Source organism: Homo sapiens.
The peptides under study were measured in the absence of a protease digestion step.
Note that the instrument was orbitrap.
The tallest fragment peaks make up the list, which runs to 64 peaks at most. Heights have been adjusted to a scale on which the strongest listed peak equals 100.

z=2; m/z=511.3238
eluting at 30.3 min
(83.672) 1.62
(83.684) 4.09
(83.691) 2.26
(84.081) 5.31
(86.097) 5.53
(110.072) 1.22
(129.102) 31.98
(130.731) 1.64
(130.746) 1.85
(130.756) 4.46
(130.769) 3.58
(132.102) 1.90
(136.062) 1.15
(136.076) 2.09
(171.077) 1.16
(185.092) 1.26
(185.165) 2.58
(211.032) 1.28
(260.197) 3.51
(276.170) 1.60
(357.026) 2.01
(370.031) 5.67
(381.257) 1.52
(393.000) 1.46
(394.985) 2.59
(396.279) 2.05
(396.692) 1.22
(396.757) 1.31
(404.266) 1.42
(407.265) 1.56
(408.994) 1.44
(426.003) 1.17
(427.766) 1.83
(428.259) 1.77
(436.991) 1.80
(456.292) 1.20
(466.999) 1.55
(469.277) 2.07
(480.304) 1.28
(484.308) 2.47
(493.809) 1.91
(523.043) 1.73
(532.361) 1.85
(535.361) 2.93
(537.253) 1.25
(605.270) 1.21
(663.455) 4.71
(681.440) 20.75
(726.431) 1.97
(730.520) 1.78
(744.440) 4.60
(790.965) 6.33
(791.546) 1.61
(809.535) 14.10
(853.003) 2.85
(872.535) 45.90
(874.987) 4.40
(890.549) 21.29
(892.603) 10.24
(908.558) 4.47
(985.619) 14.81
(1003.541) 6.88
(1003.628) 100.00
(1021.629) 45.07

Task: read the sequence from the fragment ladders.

Precursor: m/z 511.3238; charge: 2+; neutral mass: 1020.633 Da.

The y series is read from the C-terminus and starts from water plus a proton (19.018):
y1 132.102: +113.084 = L/I
y2 260.197: +128.095 = K
y3 407.265: +147.068 = F
y4 535.361: +128.096 = K
y5 663.455: +128.094 = K
y6 791.546: +128.091 = K
y7 892.603: +101.057 = T
Taking the last y ion from MH+ leaves 129.04 = E

The spectrum is assigned to ETKKKFKL, calculated mass 1020.633 Da. Caveat: nothing in these steps tells L from I.

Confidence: 99%
Annotated peaks: 872.535 is b7-18; 890.549 is b7; 892.603 is y7; 86.097 is immonium L/I; 84.081 is immonium K-17; 663.455 is y5; 744.440 is b6-18; 260.197 is y2; 535.361 is y4; 469.277 is b4-18; 396.279 is y6(2+); 132.102 is y1; 532.361 is KKKF internal; 791.546 is y6; 407.265 is y3; 404.266 is KKF internal